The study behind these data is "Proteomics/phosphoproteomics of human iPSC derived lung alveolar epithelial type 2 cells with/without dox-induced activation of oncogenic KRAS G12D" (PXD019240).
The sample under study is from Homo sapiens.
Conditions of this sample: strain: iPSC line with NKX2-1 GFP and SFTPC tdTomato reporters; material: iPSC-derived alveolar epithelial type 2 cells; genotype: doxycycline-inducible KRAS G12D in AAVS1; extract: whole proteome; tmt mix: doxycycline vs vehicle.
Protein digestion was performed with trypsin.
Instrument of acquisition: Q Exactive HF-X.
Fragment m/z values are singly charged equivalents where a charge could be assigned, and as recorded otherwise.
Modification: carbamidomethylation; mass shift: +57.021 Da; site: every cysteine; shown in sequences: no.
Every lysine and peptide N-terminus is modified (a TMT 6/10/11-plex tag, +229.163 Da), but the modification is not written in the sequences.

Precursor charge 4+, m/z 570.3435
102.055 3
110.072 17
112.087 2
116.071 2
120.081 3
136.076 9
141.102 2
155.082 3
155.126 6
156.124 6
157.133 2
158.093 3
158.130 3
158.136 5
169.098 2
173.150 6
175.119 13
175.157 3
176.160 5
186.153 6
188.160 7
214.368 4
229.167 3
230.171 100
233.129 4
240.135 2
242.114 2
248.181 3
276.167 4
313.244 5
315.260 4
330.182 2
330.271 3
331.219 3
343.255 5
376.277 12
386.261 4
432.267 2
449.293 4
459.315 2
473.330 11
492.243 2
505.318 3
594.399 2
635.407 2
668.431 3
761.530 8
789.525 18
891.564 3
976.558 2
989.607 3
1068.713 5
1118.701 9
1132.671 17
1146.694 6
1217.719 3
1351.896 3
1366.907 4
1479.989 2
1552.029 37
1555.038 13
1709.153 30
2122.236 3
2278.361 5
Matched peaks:
| m/z | ion |
|---|---|
| 175.119 | y1 |
| 891.564 | y5 |
| 1132.671 | y8 |
| 331.219 | b1 |
| 432.267 | b2 |
| 789.525 | b3 |
| 1146.694 | b6 |
| 158.093 | y1-NH3 |
| 386.261 | b3-H2O++ |
| 761.530 | a3 |
| 1118.701 | a6 |
| 2278.361 | parent |
| 112.087 | immonium R-NH3 |
| 136.076 | immonium Y |
| 230.171 | tag ion |
Possible sequences:
1) TTKPPYPGSPVKYR | fairly confident
Monoisotopic mass: 2277.3454 Da | Mass error: -0.2 ppm | Cleavages seen: 6 of 13 | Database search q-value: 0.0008 | Taxon: Homo sapiens | Precursor neutral mass: 2277.345 Da | Order not shown by the fragments: P4-Y6, P7-S9, P10-Y13